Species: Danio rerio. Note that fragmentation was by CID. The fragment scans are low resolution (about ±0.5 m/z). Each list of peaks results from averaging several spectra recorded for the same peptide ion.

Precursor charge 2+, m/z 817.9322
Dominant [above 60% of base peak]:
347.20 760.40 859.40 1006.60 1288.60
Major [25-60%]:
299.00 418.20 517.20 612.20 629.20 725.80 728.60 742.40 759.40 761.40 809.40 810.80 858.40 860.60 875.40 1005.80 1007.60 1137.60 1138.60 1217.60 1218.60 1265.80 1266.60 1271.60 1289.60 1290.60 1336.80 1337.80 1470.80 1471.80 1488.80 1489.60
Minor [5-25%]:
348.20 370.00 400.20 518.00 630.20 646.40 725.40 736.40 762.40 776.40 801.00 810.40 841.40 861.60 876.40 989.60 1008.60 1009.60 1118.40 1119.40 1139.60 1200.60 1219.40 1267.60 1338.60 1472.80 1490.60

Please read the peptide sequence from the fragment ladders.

Charge 2+ and m/z 817.9322 put the neutral mass of the precursor at 1633.850 Da.

y series, read from the C-terminus, starting from water plus a proton (19.018):
y ion 347.20: +328.18 = a gap, left open
y ion 418.20: +71.00 = A
y ion 517.20: +99.00 = V
y ion 646.40: +129.20 = E
y ion 760.40: +114.00 = N
y ion 859.40: +99.00 = V
y ion 1006.60: +147.20 = F
y ion 1137.60: +131.00 = M
y ion 1265.80: +128.20 = K/Q
y ion 1336.80: +71.00 = A
Remaining mass between the last y ion and MH+: 298.06 = a gap, left open

b series, reading in from the N-terminus, initial value a proton (1.007):
b ion 629.20: +628.19 = a gap, left open
b ion 776.40: +147.20 = F
b ion 875.40: +99.00 = V
b ion 1118.40: +243.00 = a gap that may be D + K/Q, or E + N, or G + W, or R + S (this step gives no order)
b ion 1217.60: +99.20 = V
b ion 1288.60: +71.00 = A
b ion 1488.80: +200.20 = a gap that may be A + E, or C + P, or L/I + S, or T + V (this step gives no order)
From the final b ion to the full peptide (MH+, water subtracted): 128.05 = K/Q

Partial sequence: [gap 298.06]A(K/Q)MFVNEVA[gap 200.20](K/Q).

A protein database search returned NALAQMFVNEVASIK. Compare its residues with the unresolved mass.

The gap of 298.06 is NAL, calculated 298.164.
The gap of 200.20 is SI, calculated 200.116.
Whole peptide: calculated 1633.850 Da, measured 1633.850.

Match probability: 99%
Fragment assignments:
347.20 → y3
400.20 → y4-H2O
418.20 → y4
517.20 → y5
612.20 → b6-NH3
629.20 → b6
630.20 → b6 isotope
646.40 → y6
725.40 → y13 2+
742.40 → y7-H2O
759.40 → b7-NH3
760.40 → y7
761.40 → y7 isotope
776.40 → b7
809.40 → precursor-H2O 2+
841.40 → y8-H2O
858.40 → b8-NH3
859.40 → y8
860.60 → y8 isotope
875.40 → b8
876.40 → b8 isotope
989.60 → b9 or y9-NH3
1006.60 → y9
1007.60 → y9 isotope
1118.40 → b10
1137.60 → y10
1138.60 → y10 isotope
1200.60 → b11-NH3
1217.60 → b11
1218.60 → b11 isotope
1265.80 → y11
1271.60 → b12-NH3
1288.60 → b12
1289.60 → b12 isotope
1336.80 → y12
1337.80 → y12 isotope
1488.80 → b14